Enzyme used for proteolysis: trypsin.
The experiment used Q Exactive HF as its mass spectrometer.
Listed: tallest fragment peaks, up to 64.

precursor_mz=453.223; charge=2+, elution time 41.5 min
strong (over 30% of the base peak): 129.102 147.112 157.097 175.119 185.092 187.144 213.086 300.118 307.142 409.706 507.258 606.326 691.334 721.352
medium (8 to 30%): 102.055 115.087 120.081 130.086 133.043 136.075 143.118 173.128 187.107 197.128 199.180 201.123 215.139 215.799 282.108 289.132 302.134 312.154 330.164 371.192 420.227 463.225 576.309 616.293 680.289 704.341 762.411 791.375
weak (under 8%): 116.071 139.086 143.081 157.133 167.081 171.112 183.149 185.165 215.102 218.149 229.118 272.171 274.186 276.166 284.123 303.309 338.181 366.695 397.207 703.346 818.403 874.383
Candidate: SPDVSLC[Carbamidomethyl]K [confident, 99%]
Modified residues: carbamidomethylation on C7
Share of listed intensity explained: 64%
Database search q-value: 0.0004
Neutral mass: 904.431 Da
Residues whose order the peaks leave open: none
Assigned peaks: 129.102 is y1-H2O, 130.086 is y1-NH3, 133.043 is immonium C(cam), 147.112 is y1, 157.097 is a2, 167.081 is b2-H2O, 173.128 is int. SL-CO, 185.092 is b2, 187.107 is int. VS, 201.123 is int. SL, 213.086 is int. PD, 215.102 is int. DV, 282.108 is b3-H2O, 284.123 is int. DVS-H2O, 289.132 is y2-H2O, 300.118 is b3, 302.134 is int. DVS, 307.142 is y2, 312.154 is int. PDV, 409.706 is y7(2+), 420.227 is y3, 507.258 is y4, 606.326 is y5, 703.346 is y6-H2O, 721.352 is y6, 818.403 is y7